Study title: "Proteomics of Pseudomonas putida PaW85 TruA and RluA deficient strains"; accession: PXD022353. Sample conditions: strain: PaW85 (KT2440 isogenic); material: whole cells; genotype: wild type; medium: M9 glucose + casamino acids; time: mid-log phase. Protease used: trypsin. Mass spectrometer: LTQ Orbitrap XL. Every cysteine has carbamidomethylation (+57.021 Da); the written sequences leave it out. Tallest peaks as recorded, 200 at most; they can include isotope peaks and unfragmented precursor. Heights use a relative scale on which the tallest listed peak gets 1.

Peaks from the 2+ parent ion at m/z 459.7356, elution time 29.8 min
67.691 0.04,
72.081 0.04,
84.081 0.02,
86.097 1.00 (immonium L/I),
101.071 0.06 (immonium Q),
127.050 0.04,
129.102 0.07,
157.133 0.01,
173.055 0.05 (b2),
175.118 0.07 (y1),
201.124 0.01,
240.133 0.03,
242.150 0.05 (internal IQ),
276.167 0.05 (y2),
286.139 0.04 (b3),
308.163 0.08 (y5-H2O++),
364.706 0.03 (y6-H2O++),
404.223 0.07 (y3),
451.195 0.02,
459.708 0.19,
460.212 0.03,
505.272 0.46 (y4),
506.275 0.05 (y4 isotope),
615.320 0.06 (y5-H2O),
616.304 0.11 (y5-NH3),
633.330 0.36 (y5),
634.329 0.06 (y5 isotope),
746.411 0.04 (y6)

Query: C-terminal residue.
R = arginine.

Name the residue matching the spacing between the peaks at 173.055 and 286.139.
The gap equals 113.084 and corresponds to leucine or isoleucine (L/I), which has a residue mass of 113.084.

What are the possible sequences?
GDIQTQTR
Reliability: 99%

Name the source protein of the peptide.
Endoribonuclease (PP_2247, Q88KP3), residues 43 to 50.